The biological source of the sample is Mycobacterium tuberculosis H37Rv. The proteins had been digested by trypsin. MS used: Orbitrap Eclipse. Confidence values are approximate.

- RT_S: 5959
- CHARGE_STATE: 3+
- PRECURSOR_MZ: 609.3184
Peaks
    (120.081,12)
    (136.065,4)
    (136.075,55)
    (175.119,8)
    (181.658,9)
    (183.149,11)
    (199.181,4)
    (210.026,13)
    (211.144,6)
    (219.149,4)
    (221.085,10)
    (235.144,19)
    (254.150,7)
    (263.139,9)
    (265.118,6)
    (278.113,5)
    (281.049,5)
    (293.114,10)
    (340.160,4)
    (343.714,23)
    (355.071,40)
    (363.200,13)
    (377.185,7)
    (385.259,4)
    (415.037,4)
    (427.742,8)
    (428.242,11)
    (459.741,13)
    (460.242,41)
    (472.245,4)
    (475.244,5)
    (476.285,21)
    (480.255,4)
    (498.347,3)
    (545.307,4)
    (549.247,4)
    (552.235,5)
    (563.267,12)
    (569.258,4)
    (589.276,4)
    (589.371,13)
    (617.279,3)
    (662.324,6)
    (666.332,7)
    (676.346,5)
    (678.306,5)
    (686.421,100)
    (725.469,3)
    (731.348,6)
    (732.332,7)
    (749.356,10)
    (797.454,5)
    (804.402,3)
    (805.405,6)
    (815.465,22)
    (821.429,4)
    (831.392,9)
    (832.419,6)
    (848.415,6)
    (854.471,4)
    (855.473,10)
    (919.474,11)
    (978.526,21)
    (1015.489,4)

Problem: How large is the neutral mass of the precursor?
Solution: Neutral mass = 3 × (m/z − 1.00728) = 1824.933 Da.

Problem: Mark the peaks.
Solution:
136.075  imm Y
175.119  y_1
183.149  internal PL-CO
211.144  internal PL
235.144  internal VY-CO
263.139  internal VY
265.118  internal YE-CO
278.113  b_2
293.114  internal YE
343.714  y_6²⁺
363.200  y_3
476.285  y_4
589.371  y_5
678.306  b_6
686.421  y_6
732.332  b_7-NH3
749.356  b_7
797.454  y_7-H2O
815.465  y_7
831.392  b_8-NH3
848.415  b_8
978.526  y_8

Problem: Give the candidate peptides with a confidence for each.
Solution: YNSELAAVYEPLLTSR (99%)

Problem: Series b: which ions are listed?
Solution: b2, b6, b7 and b8.

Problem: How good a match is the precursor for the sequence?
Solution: Taking 609.3159 as the calculated m/z, the error equals +4.2 ppm.